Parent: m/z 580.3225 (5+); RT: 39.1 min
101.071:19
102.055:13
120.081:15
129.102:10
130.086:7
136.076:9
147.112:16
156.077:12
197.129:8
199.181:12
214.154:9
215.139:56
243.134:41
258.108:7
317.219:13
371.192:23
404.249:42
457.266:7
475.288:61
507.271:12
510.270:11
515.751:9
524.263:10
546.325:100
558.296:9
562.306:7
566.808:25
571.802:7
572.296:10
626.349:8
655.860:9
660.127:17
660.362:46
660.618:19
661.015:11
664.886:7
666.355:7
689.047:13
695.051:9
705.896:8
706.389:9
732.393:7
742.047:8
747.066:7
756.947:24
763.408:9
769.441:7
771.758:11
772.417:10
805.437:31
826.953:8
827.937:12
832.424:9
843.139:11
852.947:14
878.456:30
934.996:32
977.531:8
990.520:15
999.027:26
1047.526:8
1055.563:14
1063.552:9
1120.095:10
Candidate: LEQLTEDLLDRTRKPVLDCIAASGLK - 90%
PTMs: none
Formula: C125H217N35O41S
Calculated monoisotopic mass: 2896.5692 Da
Backbone bonds with an ion: 12 of 25
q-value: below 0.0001
Protein: Chaperone protein DnaK (dnaK, B2UKV6)
Location: 302-327
Species: Akkermansia muciniphila
Measured neutral mass: 2896.576 Da
Stretches of unproven order: L1-E2, E6-L9, D10-V16, L17-C19, G24-L25
Identified fragments: 147.112 is y1, 317.219 is y3, 404.249 is y4, 475.288 is y5, 546.325 is y6, 990.520 is y10, 771.758 is y21^3+, 805.437 is y22^3+, 843.139 is y23^3+, 243.134 is b2, 371.192 is b3, 1055.563 is b9, 1120.095 is b19^2+, 747.066 is b19^3+, 129.102 is y1-H2O, 130.086 is y1-NH3, 215.139 is a2, 197.129 is PV internal, 258.108 is EQ internal, 101.071 is Imm-Q, 102.055 is Imm-E

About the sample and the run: Taxonomy: Akkermansia muciniphila ATCC BAA-835. The sample: strain: MucT (ATCC BAA-835); material: cells; medium: basal medium; treatment: vehicle control; time: 12 h. Proteolysis: trypsin. Instrument used: Orbitrap Exploris 480. Fragmentation used: HCD.